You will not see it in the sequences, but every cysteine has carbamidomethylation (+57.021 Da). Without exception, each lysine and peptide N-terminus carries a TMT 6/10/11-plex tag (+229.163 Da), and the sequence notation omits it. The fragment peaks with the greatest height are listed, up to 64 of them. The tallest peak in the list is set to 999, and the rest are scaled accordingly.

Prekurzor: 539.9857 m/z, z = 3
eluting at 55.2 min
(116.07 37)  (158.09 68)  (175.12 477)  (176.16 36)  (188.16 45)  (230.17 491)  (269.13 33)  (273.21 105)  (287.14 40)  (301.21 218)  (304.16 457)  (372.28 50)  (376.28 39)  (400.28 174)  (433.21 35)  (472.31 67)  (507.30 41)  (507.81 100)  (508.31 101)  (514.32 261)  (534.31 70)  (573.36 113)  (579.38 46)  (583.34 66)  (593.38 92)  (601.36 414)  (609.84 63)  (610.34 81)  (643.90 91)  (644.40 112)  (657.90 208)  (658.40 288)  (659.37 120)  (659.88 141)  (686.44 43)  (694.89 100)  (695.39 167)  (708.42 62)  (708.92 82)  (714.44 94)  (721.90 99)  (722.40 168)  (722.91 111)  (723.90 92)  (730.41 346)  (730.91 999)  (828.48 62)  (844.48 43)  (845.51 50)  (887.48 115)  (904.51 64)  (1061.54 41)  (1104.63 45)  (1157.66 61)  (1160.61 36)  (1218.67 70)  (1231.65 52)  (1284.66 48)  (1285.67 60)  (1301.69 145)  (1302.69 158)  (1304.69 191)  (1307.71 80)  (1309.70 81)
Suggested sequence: AVNSINKEER (prob. 99%)
Calculated monoisotopic mass: 1616.9252 Da
Error: +6.2 ppm
Protein match: HI0933 family protein (Dhaf_3399, B8FPI5)
Assignments: y1-NH3 = 158.09, y1 = 175.12, intact tag = 230.17, a1 = 273.21, y2-NH3 = 287.14, b1 = 301.21, y2 = 304.16, a2 = 372.28, b2 = 400.28, y3 = 433.21, int. NK = 472.31, b3 = 514.32, parent-NH3^3 = 534.31, a4 = 573.36, b4-H2O = 583.34, b7^2 = 593.38, b4 = 601.36, y8^2 = 609.84, y8^2 isotope = 610.34, b8^2 = 657.90, b8^2 isotope = 658.40, y9^2 = 659.37, y9^2 isotope = 659.88, a5 = 686.44, b5 = 714.44, b6 = 828.48, y5-NH3 = 887.48, y5 = 904.51, y7 = 1104.63, y8 = 1218.67

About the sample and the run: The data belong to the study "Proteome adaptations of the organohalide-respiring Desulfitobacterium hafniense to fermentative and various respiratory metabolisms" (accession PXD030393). The sample originates from Desulfitobacterium hafniense DCB-2. Experimental condition: strain: DCB-2; material: cells; extract: OFF-Gel peptide fraction; fraction: 07. The sample was digested using trypsin. Note that the data were acquired on Orbitrap Fusion Lumos with HCD fragmentation.